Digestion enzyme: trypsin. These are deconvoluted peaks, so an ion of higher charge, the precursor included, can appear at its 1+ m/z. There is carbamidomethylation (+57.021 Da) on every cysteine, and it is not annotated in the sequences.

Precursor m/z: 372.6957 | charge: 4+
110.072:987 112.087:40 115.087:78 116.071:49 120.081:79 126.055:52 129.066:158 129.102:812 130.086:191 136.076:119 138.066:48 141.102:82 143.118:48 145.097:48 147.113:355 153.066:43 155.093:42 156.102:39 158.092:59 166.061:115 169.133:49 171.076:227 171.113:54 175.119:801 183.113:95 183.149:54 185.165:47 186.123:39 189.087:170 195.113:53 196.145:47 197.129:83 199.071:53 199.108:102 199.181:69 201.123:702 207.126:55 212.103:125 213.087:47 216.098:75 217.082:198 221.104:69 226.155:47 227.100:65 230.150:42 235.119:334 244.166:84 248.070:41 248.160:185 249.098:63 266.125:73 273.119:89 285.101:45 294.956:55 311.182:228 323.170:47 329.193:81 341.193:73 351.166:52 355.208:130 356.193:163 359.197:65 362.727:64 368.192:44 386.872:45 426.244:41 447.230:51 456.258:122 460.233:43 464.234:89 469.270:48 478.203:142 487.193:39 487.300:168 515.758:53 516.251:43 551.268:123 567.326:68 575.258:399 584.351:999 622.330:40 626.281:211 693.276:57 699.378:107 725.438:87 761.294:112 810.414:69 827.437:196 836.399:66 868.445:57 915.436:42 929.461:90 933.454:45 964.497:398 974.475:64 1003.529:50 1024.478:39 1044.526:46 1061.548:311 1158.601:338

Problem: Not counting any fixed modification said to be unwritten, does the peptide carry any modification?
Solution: No modifications to list.

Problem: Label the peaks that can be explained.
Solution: 110.072 is Imm-H, 112.087 is Imm-R-NH3, 129.102 is y1-H2O, 130.086 is y1-NH3, 147.113 is y1, 189.087 is a2, 199.071 is b2-H2O, 217.082 is b2, 226.155 is y2-H2O, 244.166 is y2, 341.193 is internal-PSR, 368.192 is precursor-H2O++++, 386.872 is y10+++, 460.233 is internal-PPHQ, 478.203 is internal-PHQD, 487.300 is y4, 567.326 is y5-NH3, 575.258 is internal-PPHQD, 584.351 is y5, 699.378 is y6, 810.414 is y7-NH3, 827.437 is y7, 964.497 is y8, 1044.526 is y9-NH3, 1061.548 is y9, 1158.601 is y10

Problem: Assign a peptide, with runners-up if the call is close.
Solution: TDLPPHQDPSRPK
P(correct): 99%
Alternatives: none

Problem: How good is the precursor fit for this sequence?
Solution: With a calculated m/z of 372.6955, the error comes to +0.6 ppm.